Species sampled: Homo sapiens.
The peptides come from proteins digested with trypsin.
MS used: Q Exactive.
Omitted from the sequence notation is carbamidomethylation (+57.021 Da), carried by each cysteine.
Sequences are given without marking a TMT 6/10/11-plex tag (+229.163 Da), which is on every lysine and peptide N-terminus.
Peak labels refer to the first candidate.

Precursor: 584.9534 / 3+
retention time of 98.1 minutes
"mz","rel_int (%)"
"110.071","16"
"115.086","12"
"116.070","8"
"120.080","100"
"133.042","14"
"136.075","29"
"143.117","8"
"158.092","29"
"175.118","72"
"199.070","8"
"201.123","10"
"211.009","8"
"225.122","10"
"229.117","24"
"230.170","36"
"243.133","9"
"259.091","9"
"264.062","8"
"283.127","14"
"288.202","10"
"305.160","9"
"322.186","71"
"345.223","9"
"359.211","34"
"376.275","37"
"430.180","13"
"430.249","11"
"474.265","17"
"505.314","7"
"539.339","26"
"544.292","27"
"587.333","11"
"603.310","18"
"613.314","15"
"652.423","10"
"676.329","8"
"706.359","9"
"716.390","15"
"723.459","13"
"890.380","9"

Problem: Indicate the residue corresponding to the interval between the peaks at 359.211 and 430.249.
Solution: Gap 71.038: alanine (A), residue mass 71.037.

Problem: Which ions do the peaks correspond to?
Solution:
Imm-F	120.080
Imm-C(cam)	133.042
y1-17	158.092
y1	175.118
IE-18 internal	225.122
intact tag	230.170
IE internal	243.133
EE internal	259.091
y3	345.223
b1	359.211
b2	430.249
y4	474.265
b3	544.292
y5	603.310
y6	716.390
b6	890.380

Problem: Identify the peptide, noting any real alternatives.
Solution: EANCEGFIEEAVR (prob. 0.99)

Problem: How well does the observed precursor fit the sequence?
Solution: m/z (calc) = 584.9523; error = +1.8 ppm.

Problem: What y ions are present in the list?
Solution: y1, y3, y4, y5 and y6.